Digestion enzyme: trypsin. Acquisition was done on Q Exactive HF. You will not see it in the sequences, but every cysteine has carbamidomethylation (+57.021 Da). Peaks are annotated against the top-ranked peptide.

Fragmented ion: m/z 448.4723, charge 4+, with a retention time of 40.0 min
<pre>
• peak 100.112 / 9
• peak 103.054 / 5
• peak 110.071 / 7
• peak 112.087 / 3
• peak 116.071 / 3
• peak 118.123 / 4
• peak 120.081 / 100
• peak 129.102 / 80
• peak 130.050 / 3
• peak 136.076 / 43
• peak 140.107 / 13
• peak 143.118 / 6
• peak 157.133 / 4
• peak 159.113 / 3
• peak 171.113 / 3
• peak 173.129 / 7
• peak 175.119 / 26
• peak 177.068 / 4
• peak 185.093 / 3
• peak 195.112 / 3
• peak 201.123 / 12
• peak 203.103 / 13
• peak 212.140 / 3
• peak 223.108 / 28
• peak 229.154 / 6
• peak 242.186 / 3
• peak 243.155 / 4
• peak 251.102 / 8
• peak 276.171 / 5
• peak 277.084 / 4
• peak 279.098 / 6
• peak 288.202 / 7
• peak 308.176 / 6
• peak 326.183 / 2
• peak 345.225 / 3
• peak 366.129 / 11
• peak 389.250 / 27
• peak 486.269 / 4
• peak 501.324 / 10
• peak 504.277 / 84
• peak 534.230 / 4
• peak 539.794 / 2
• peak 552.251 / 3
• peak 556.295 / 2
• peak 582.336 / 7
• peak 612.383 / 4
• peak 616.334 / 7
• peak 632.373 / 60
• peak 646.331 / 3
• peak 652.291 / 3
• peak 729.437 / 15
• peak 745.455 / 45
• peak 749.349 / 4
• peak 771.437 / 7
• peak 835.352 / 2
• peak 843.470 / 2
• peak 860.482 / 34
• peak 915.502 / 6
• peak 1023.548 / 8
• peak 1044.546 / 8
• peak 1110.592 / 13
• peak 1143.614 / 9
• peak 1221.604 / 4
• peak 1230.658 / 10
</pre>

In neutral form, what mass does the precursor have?
1789.860 Da. Working: subtract the proton mass 1.00728 from the m/z, then multiply by 4.

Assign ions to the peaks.
112.087 imm. R-NH3; 120.081 imm. F; 136.076 imm. Y; 175.119 y1; 203.103 b3-H2O++; 223.108 int(SY-CO); 242.186 int(LK); 251.102 int(SY); 276.171 b2; 277.084 int(M[+15.9949]E); 279.098 int(YD); 288.202 y2; 308.176 y5-NH3++; 366.129 int(SYD); 389.250 y3; 486.269 y4-H2O; 504.277 y4; 552.251 b4; 632.373 y5; 745.455 y6; 749.349 y12-H2O++; 860.482 y7; 1023.548 y8; 1110.592 y9; 1221.604 y10-H2O

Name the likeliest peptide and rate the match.
  FKM[+15.9949]EESYDLKDTLR, 99%

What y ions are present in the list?
y1, y2, y3, y4, y5, y6, y7, y8 and y9.

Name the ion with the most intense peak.
m/z 120.081 is imm. F: the immonium ion of phenylalanine.

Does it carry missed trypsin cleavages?
The enzyme failed to cut after K2 and K10, giving a count of 2.